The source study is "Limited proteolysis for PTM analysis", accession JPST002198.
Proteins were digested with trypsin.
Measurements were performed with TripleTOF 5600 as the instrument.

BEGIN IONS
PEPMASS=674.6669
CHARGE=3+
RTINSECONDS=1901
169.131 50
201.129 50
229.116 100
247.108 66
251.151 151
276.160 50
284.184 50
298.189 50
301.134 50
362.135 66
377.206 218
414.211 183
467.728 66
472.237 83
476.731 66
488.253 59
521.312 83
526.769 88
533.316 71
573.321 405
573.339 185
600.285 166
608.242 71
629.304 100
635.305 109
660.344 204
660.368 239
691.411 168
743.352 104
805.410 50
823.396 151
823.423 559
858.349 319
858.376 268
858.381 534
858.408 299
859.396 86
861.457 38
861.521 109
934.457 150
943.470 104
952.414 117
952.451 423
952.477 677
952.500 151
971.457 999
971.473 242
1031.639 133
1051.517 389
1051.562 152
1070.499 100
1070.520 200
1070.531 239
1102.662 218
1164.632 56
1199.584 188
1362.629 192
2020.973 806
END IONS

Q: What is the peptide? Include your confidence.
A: {"IHYSQNDLVEYSPVTEK": 0.99}

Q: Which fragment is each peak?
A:
  276.160 y2
  377.206 y3
  573.321 y5
  660.368 y6
  823.423 y7
  952.451 y8
  476.731 y8(2+)
  1051.517 y9
  1164.632 y10
  251.151 b2
  414.211 b3
  629.304 b5
  743.352 b6
  858.376 b7
  971.457 b8
  1070.531 b9
  1199.584 b10
  600.285 b10(2+)
  1362.629 b11
  823.396 b14(2+)
  805.410 y7-18
  934.457 y8-18
  467.728 y8-18(2+)
  526.769 b9-18(2+)
  943.470 a8

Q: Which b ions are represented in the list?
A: b2, b3, b5, b6, b7, b8, b9, b10, b11 and b14.

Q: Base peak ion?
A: Peak m/z 971.457 -> b8: the first 8 residues (IHYSQNDL), charge 1+.

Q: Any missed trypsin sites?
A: No.

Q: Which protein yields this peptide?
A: Beta-lactamase (blaTEM-1, Q4AE67, Escherichia coli), residues 93 to 109.